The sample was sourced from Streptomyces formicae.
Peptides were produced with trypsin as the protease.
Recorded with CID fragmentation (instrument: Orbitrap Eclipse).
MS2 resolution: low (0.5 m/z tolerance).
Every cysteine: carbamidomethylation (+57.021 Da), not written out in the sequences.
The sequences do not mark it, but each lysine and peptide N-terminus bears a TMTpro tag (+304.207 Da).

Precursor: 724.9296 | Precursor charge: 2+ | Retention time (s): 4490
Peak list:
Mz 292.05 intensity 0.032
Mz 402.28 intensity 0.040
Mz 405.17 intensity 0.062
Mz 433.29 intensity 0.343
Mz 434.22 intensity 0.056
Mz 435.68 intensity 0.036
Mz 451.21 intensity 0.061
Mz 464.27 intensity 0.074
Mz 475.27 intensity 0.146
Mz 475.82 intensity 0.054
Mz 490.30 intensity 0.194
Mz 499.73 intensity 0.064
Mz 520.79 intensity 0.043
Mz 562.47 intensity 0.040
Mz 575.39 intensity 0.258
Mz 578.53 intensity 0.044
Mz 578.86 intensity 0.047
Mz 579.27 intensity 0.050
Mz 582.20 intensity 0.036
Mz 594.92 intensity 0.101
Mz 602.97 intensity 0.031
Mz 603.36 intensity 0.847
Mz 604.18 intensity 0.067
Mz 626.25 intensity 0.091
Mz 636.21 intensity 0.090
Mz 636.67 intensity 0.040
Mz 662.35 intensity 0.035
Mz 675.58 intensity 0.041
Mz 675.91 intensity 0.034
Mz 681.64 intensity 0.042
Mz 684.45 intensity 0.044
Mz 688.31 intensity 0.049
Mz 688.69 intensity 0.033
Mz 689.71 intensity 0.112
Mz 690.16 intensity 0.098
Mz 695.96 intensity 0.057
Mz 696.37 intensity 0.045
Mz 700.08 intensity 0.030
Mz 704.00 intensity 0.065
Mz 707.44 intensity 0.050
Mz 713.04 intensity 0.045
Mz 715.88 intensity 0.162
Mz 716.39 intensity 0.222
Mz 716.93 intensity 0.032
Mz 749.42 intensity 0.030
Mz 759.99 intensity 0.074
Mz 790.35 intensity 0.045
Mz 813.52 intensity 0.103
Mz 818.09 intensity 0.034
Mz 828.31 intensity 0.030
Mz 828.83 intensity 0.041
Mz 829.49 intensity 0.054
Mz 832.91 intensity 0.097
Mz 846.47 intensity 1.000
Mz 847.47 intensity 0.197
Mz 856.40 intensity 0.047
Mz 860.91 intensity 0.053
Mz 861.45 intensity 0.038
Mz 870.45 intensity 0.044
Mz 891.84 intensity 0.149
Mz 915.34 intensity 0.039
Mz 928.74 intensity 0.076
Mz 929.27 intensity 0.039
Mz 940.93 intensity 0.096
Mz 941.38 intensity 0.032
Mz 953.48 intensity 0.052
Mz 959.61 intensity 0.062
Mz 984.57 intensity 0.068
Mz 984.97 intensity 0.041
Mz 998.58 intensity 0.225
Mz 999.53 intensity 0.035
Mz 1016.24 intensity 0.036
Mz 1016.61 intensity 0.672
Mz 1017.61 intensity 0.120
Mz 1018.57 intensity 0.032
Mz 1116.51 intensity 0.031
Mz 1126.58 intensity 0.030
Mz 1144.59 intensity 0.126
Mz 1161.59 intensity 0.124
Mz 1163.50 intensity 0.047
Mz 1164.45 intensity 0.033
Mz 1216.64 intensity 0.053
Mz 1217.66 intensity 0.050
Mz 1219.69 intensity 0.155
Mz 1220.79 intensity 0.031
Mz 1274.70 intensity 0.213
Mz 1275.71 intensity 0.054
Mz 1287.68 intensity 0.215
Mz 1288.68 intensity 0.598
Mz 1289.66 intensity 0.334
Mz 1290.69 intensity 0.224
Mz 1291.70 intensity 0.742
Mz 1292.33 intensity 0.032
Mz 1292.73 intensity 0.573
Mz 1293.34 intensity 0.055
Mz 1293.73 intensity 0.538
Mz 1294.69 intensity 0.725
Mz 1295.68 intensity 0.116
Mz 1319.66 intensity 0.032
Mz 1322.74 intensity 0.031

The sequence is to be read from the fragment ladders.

The precursor sits at m/z 724.9296 with charge 2+, so the neutral mass is 1447.845 Da.

In the y series, reading runs from the C-terminus and begins at water plus a proton (19.018):
y? 451.21: +432.19 = possibly K(+304.21)
y? 579.27: +128.06 = a gap that may be Q, or A + G (this step gives no order)
y? 636.21: +56.94 = G
y? 749.42: +113.21 = L/I
y? 846.47: +97.05 = P
y? 959.61: +113.14 = L/I
y? 1016.61: +57.00 = G
Spacing between the final y ion and MH+: 432.24 = Q with the terminal +304.21

b series from the N-terminal end, starting value H+ (1.007):
b1 433.29: +432.28 = Q with the terminal +304.21
b2 490.30: +57.01 = G
b3 603.36: +113.06 = L/I
b5 813.52: +210.16 = a gap that may be L/I + P (this step gives no order)
b6 870.45: +56.93 = G
b? 998.58: +128.13 = a gap that may be Q, or A + G (this step gives no order)
b? 1161.59: +163.01 = Y
b? 1274.70: +113.11 = L/I
The whole peptide (MH+ - H2O) lies 156.14 above the last b ion, matching R

The steps fix QGLPLG[128.13]YLR, where a mass stands for residues that they leave open. L = Leu or Ile.

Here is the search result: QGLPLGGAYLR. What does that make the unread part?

- GA: calculated 128.059, observed 128.13
Whole peptide: calculated 1447.847 Da, measured 1447.845.

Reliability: secure, 99%
Explained peaks: 405.17 a1 | 433.29 b1 | 451.21 y3 | 490.30 b2 | 575.39 a3 | 579.27 y5 | 603.36 b3 | 604.18 b3 iso1 | 636.21 y6 | 715.88 precursor-H2O 2+ | 749.42 y7 | 813.52 b5 | 829.49 y8-NH3 | 846.47 y8 | 847.47 y8 iso1 | 870.45 b6 | 959.61 y9 | 998.58 b8 | 1016.61 y10 | 1017.61 y10 iso1 | 1144.59 b9-NH3 | 1161.59 b9 | 1274.70 b10 | 1275.71 b10 iso1